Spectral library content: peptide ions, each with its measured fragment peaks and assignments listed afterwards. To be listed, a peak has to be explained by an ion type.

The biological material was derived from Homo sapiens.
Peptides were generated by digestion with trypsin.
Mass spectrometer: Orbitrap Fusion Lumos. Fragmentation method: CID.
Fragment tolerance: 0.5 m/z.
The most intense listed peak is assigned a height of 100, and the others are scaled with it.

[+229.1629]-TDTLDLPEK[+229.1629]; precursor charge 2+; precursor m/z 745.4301
331.24 4 [b1] | 376.24 15 [y1] | 446.22 27 [b2] | 505.33 2 [y2] | 547.30 6 [b3] | 602.37 46 [y3] | 603.35 1 [y3 13C] | 632.39 3 [a4] | 660.35 9 [b4] | 661.44 1 [b4 13C] |
715.45 84 [y4] | 716.57 2 [y4 13C] | 736.45 16 [p-18(2+)] | 757.44 3 [b5-18] | 775.45 100 [b5] | 830.46 14 [y5] | 888.51 30 [b6] | 943.51 6 [y6] | 985.50 1 [b7] | 1044.59 28 [y7] |
1045.52 2 [y7 13C] | 1114.54 9 [b8] | 1159.60 7 [y8]
Match confidence: 99%

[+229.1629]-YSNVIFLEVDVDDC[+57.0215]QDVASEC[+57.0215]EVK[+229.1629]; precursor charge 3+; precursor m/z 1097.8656
376.21 34 [y1] | 377.23 8 [y1 13C] | 475.26 12 [y2] | 604.36 12 [y3] | 693.31 18 [b4] | 764.47 39 [y4] | 765.34 10 [y4 13C] | 806.48 46 [b5] | 807.42 30 [b5 13C] | 893.47 26 [y5] |
894.39 12 [y5 13C] | 953.58 42 [b6] | 954.50 12 [b6 13C] | 980.49 93 [y6] | 981.41 35 [y6 13C] | 1033.46 10 [y7-18] | 1049.19 16 [y16(2+)] | 1051.50 100 [y7] | 1052.49 39 [y7 13C] | 1062.69 8 [b16-18(2+)] |
1066.60 56 [b7] | 1067.61 30 [b7 13C] | 1071.75 11 [b16(2+)] | 1121.35 32 [b17(2+)] | 1150.54 10 [y8] | 1156.91 32 [b18(2+)] | 1170.50 9 [y18(2+)] | 1195.61 56 [b8] | 1196.59 28 [b8 13C] | 1200.02 8 [b19(2+)] |
1243.88 10 [y19(2+)] | 1265.56 22 [y9] | 1266.59 11 [y9 13C] | 1294.64 46 [b9] | 1409.68 20 [b10] | 1410.67 19 [b10 13C] | 1450.64 10 [y23(2+)] | 1459.05 67 [b23(2+)] | 1508.75 52 [b11] | 1509.74 50 [b11 13C] |
1623.68 19 [b12] | 1668.77 8 [y12] | 1783.68 10 [y13] | 1784.66 13 [y13 13C]
Match confidence: 99%

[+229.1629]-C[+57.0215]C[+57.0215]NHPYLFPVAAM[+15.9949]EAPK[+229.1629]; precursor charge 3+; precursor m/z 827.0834
376.26 10 [y1] | 473.33 70 [y2] | 474.33 21 [y2 13C] | 531.41 22 [y8(2+) or b6(2+)] | 544.32 23 [y3] | 545.35 7 [y3 13C] | 579.97 39 [y9(2+)] | 588.00 62 [b7(2+)] | 653.52 13 [y10(2+)] | 661.55 100 [b8(2+)] |
664.36 5 [b3] | 673.37 20 [y4] | 674.39 8 [y4 13C] | 759.30 10 [b10(2+)] | 794.77 24 [b11(2+)] | 801.31 27 [b4] | 802.30 16 [b4 13C] | 820.47 7 [y5] | 840.42 13 [y13(2+)] | 891.52 21 [y6] |
892.53 12 [y6 13C] | 904.26 34 [b13(2+)] | 962.49 18 [y7] | 968.83 60 [b14(2+)] | 1003.87 21 [b15(2+)] | 1158.61 34 [y9] | 1174.44 7 [b7] | 1305.62 7 [y10] | 1321.50 22 [b8]
Match confidence: 99%